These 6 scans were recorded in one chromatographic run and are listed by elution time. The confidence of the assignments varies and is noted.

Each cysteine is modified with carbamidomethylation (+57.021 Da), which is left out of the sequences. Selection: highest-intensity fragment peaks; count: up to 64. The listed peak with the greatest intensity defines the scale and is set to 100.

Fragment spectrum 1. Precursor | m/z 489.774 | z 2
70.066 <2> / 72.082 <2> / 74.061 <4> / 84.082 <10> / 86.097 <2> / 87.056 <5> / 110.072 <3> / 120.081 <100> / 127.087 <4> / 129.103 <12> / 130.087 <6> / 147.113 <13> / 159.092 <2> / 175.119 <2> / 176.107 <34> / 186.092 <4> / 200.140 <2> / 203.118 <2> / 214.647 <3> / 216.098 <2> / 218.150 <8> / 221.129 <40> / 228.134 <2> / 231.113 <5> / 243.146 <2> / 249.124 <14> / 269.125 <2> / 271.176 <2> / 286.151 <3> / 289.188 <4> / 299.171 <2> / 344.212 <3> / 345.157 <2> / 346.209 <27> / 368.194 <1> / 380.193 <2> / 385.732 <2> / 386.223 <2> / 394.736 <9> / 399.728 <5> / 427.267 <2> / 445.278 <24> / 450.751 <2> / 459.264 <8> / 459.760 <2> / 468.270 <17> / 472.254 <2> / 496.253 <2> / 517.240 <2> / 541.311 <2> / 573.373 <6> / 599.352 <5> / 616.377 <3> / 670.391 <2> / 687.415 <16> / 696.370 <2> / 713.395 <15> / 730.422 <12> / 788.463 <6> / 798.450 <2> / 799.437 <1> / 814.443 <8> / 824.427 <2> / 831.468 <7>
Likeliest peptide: FTNK[Carbamyl]VGAAK
Est. probability: 90%
Measured neutral mass: 977.533 Da; Order taken from the database: none
Fragment annotation: 120.08 [imm F]; 221.13 [a2]; 346.21 [y4]; 445.28 [y5]; 713.40 [y7-17]; 249.12 [b2]; 147.11 [y1]; 129.10 [y1-18]; 730.42 [y7]; 84.08 [imm K-17]; 218.15 [y2]; 814.44 [y8-17]; 831.47 [y8]; 130.09 [y1-17]; 231.11 [b2-18]; 87.06 [imm N]; 599.35 [y6-17]; 74.06 [imm T]; 289.19 [y3]; 616.38 [y6]; 286.15 [internal NK[Carbamyl]]; 216.10 [internal TN]; 345.16 [b3-18]; 72.08 [imm V]; 200.14 [y2-18]; 517.24 [b4-17]; 228.13 [internal VGA]; 271.18 [y3-18]; 299.17 [internal VGAA]

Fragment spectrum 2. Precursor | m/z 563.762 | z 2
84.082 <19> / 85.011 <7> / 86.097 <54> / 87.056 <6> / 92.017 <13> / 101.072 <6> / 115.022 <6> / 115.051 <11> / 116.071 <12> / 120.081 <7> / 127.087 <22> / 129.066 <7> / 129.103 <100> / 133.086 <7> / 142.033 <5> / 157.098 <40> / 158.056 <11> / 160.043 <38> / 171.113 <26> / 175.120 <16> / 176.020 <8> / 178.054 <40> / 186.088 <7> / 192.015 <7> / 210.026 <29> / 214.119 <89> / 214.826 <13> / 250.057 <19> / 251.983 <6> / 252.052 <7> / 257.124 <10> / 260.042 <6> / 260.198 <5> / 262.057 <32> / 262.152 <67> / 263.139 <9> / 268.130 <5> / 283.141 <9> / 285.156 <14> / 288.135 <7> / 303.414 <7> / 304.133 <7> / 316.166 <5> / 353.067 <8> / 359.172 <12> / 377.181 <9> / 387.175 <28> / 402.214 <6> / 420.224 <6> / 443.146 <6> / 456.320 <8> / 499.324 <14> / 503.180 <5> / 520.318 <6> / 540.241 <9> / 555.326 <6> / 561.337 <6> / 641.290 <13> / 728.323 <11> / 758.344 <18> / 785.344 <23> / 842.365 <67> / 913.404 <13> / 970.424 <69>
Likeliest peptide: [Carbamyl]-IGAGGSTYDSR
Est. probability: 90%
Measured neutral mass: 1125.509 Da; Order taken from the database: none
Fragment annotation: 129.10 [a1]; 214.12 [b2]; 970.42 [y10]; 262.15 [y2]; 842.37 [y8]; 86.10 [imm L/I]; 157.10 [b1]; 785.34 [y7]; 175.12 [y1]; 285.16 [b3]; 913.40 [y9]; 641.29 [y5]; 359.17 [y3-18]; 728.32 [y6]; 115.05 [internal GG]; 540.24 [y4]; 377.18 [y3]; 129.07 [internal GA]; 186.09 [internal GAG]; 101.07 [internal GA-28]; 87.06 [internal GG-28]

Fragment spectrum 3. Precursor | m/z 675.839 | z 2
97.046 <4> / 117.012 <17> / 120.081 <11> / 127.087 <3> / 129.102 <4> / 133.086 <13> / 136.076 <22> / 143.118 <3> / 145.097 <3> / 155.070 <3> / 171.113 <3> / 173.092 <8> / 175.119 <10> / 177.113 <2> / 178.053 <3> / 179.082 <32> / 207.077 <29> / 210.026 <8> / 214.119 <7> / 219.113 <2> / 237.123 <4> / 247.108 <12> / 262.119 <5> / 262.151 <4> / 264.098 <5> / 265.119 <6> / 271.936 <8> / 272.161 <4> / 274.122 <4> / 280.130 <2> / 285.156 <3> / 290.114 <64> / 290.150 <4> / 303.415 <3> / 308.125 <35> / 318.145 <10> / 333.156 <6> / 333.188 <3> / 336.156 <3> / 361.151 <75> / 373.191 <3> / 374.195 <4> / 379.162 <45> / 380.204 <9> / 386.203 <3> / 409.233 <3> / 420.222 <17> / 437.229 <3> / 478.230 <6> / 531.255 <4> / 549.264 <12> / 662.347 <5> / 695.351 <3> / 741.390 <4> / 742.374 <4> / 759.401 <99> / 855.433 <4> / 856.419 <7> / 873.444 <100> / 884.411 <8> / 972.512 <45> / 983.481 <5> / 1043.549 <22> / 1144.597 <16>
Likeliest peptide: [Carbamyl]-YTAVNPLESASR
Est. probability: 90%
Measured neutral mass: 1349.663 Da; Order taken from the database: none
Fragment annotation: 873.44 [y8]; 759.40 [y7]; 361.15 [b3-18]; 290.11 [b2-18]; 972.51 [y9]; 379.16 [b3]; 308.13 [b2]; 179.08 [a1]; 207.08 [b1]; 1043.55 [y10]; 136.08 [imm Y]; 420.22 [y4]; 1144.60 [y11]; 549.26 [y5]; 175.12 [y1]; 380.20 [y7^2]; 173.09 [internal TA]; 856.42 [y8-17]; 214.12 [internal VN]; 478.23 [b4]; 662.35 [y6]; 855.43 [y8-18]; 742.37 [y7-17]; 531.26 [y5-18]; 262.15 [y2]; 741.39 [y7-18]; 272.16 [internal TAV]; 171.11 [internal AV]; 386.20 [internal TAVN]; 333.19 [y3]; 285.16 [internal AVN]; 143.12 [internal AV-28]; 437.23 [y8^2]; 145.10 [internal TA-28]; 280.13 [a2]

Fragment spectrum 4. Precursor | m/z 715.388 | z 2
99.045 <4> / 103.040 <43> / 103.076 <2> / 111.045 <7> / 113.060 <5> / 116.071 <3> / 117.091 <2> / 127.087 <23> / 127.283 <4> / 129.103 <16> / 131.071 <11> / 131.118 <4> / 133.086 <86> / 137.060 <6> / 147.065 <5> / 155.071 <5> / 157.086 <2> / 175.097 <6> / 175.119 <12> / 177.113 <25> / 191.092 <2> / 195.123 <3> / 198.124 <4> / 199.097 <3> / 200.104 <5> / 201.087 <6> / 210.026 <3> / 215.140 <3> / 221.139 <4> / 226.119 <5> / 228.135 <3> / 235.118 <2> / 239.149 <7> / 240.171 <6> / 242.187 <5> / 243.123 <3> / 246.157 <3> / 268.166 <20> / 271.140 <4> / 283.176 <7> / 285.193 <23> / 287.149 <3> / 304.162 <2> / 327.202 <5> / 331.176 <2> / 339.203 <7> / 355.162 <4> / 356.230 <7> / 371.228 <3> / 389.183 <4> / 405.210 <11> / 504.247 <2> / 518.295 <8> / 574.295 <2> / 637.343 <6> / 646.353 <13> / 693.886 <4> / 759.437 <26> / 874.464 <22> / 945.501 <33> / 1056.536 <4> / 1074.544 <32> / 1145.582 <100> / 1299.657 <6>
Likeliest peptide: IK[Carbamyl]AEADIQITER
Est. probability: 45%
Other possibilities: [Carbamyl]-IKAEADIQITER (40%)
Measured neutral mass: 1428.761 Da
Fragment annotation for the leading candidate: 1145.58 [y10]; 945.50 [y8]; 1074.54 [y9]; 759.44 [y6]; 285.19 [b2]; 874.46 [y7]; 268.17 [b2-17]; 646.35 [y5]; 175.12 [y1]; 405.21 [y3]; 518.30 [y4]; 339.20 [b3-17]; 356.23 [b3]; 201.09 [internal AE]; 1299.66 [y11-17]; 1056.54 [y9-18]; 215.14 [internal IT]; 304.16 [y2]

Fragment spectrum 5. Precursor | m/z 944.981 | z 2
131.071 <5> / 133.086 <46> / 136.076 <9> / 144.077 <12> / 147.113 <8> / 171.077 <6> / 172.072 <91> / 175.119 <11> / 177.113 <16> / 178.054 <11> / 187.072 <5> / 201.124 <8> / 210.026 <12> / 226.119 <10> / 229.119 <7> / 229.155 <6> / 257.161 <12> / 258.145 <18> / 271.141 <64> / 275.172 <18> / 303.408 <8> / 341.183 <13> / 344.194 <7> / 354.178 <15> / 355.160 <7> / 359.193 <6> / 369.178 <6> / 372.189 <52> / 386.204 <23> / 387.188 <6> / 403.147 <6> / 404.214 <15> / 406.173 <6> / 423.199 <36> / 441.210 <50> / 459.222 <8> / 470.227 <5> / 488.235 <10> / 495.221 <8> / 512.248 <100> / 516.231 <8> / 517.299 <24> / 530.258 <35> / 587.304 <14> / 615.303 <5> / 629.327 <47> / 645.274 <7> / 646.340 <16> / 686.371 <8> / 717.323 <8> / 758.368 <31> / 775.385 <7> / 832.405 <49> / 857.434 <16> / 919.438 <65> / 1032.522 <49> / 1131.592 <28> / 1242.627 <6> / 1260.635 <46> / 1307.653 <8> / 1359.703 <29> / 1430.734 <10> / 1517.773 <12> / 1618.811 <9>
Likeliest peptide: [Carbamyl]-QVTSAVEVISGEELEQK
Est. probability: 90%
Measured neutral mass: 1887.947 Da; Order taken from the database: none
Fragment annotation: 512.25 [b5-18]; 172.07 [b1]; 919.44 [y8]; 271.14 [b2]; 372.19 [b3]; 441.21 [b4-18]; 832.41 [y7]; 1032.52 [y9]; 629.33 [b6]; 1260.64 [y11]; 530.26 [b5]; 758.37 [b7]; 1359.70 [y12]; 1131.59 [y10]; 517.30 [y4]; 386.20 [y3-18]; 258.15 [y2-17]; 275.17 [y2]; 857.43 [b8]; 646.34 [y5]; 404.21 [y3]; 354.18 [b3-18]; 1517.77 [y14]; 257.16 [y2-18]; 144.08 [a1]; 1430.73 [y13]; 1618.81 [y15]; 459.22 [b4]; 201.12 [internal VT]; 147.11 [y1]; 355.16 [b3-17]; 229.12 [internal VE]; 775.39 [y6]; 344.19 [a3]; 387.19 [y3-17]; 359.19 [internal VTSA]; 403.15 [internal SGEE]; 1242.63 [y11-18]; 187.07 [internal GE]

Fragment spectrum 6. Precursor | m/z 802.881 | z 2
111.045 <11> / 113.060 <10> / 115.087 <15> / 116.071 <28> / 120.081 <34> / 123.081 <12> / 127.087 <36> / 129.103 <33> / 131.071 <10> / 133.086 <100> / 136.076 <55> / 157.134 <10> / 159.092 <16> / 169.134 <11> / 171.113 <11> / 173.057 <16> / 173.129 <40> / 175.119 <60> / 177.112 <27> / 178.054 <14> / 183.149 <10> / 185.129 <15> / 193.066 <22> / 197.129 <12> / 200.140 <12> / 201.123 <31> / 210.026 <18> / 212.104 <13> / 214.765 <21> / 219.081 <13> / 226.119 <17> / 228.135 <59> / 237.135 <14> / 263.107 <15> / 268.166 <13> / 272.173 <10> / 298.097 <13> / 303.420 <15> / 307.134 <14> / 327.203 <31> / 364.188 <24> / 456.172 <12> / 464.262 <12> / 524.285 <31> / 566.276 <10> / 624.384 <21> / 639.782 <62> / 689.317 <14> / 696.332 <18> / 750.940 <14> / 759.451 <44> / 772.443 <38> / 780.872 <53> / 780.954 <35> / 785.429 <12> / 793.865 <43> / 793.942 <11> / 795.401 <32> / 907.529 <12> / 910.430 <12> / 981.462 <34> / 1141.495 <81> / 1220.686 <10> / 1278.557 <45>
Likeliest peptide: [Carbamyl]-AIVHCADVGDFTTR
Est. probability: 80%
Measured neutral mass: 1603.747 Da
Fragment annotation: 1141.50 [y10]; 639.78 [y11^2]; 175.12 [y1]; 228.14 [b2]; 1278.56 [y11]; 981.46 [y9]; 120.08 [imm F]; 795.40 [y7]; 524.29 [y4]; 327.20 [b3]; 696.33 [y6]; 689.32 [y12^2]; 910.43 [y8]; 200.14 [a2]; 464.26 [b4]

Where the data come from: Derived from Candidatus Nitrospira inopinata. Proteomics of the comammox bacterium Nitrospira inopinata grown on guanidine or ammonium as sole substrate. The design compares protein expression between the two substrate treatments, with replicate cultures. Digestion protease: trypsin. Instrument: Q Exactive HF; fragmentation: HCD.